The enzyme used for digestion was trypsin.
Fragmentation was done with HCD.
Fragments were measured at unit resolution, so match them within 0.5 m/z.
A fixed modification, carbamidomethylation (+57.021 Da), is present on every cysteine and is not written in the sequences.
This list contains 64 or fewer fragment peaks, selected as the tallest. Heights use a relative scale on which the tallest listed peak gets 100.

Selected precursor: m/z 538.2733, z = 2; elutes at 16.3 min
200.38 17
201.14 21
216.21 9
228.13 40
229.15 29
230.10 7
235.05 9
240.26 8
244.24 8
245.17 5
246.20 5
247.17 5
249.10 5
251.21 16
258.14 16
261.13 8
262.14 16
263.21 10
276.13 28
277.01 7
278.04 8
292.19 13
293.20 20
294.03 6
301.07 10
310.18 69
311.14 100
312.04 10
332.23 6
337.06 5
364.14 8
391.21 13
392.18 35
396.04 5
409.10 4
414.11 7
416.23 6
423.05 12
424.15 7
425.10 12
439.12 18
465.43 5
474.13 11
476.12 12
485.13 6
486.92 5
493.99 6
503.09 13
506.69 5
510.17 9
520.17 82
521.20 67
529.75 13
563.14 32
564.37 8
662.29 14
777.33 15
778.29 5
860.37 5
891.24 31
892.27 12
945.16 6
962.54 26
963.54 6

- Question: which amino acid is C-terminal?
  K = lysine.

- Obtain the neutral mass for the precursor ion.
  M = (m/z − 1.00728) × 2 = 1074.532 Da.

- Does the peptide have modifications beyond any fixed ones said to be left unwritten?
  No modification to report.

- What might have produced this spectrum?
  IANDVSGSANK (confidence 0.99)

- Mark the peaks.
  261.13,y2
332.23,y3
396.04,b4-H2O
414.11,b4
476.12,y5
485.13,a5
563.14,y6
662.29,y7
777.33,y8
778.29,y8 M+1
891.24,y9
892.27,y9 M+1
962.54,y10
963.54,y10 M+1

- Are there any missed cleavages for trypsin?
  Count: 0.

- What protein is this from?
  Toxin YxiD (yxiD, P42296), residues 415 to 425.

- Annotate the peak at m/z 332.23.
  The ion y3 gives the peak at m/z 332.23; it corresponds to the last 3 residues (ANK), charge 1+.